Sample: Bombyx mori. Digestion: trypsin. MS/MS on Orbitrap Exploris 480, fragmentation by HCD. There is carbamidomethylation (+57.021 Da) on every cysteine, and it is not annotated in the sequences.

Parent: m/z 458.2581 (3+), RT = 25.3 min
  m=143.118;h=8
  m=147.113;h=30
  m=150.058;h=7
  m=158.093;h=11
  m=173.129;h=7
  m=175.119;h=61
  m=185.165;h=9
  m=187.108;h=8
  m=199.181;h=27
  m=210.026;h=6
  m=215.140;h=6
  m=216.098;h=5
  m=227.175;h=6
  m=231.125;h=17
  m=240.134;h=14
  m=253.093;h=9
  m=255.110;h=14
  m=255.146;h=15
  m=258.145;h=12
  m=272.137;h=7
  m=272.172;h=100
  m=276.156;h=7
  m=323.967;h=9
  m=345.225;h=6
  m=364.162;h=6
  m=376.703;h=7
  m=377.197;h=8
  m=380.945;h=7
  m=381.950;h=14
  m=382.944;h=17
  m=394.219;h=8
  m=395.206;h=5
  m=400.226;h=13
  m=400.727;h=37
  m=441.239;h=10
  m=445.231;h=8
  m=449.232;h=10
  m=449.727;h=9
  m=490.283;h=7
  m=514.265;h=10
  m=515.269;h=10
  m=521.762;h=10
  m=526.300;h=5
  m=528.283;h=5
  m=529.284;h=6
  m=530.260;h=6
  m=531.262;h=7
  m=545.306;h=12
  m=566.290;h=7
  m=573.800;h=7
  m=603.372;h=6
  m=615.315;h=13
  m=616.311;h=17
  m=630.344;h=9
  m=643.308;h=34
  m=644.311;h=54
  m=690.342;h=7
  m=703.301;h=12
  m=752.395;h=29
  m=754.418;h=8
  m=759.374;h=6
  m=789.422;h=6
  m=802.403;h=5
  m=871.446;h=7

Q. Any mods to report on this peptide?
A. No modification to report.

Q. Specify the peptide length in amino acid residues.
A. 11 residues in total.

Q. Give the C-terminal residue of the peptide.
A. K (lysine).

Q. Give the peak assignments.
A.
147.113,y1
199.181,a2
227.175,b2
258.145,y2-H2O
276.156,y2
376.703,y6 2+
445.231,y7 2+
526.300,y4
573.800,y9 2+
630.344,y10 2+
752.395,y6
871.446,y7-H2O

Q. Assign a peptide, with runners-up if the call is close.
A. LLEKHPEHIEK, 99%

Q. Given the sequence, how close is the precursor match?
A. The deviation from the calculated m/z of 458.2576 is +1.0 ppm.

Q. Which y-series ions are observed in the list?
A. y1, y2, y4, y6, y7, y9 and y10.